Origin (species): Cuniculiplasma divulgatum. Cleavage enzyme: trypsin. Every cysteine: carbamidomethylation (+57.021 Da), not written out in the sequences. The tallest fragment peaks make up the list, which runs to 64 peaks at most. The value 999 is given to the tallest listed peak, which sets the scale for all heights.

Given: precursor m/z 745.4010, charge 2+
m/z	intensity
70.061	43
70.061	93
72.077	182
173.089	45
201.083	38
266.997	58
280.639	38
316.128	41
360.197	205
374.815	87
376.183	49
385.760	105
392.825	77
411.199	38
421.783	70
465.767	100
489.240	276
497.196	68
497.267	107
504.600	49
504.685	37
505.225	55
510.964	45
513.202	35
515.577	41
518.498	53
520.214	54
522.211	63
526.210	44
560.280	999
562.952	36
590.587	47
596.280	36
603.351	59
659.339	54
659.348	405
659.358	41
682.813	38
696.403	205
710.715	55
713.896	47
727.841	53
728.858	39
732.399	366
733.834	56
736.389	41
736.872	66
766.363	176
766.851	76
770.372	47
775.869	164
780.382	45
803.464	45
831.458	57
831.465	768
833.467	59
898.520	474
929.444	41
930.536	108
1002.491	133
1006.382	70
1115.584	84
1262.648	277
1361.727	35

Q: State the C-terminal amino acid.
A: Arginine, i.e. R.

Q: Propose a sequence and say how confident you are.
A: KVFLDEVVAEANR [firm, 99%]

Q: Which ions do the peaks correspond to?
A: 360.197 y3 +ANR, 489.240 y4 +E, 560.280 y5 +A, 659.348 y6 +V, 1002.491 y9 +DEV, 1115.584 y10 +L, 1262.648 y11 +F, 1361.727 y12 +V, 603.351 b5, 732.399 b6 +E, 831.458 b7 +V, 930.536 b8 +V, 465.767 b8^2+, 803.464 a7, 736.389 precursor-H2O^2+

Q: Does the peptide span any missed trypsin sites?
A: 1, located after K1.

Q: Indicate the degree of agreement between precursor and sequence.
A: -4.2 ppm, based on a calculated m/z of 745.4041.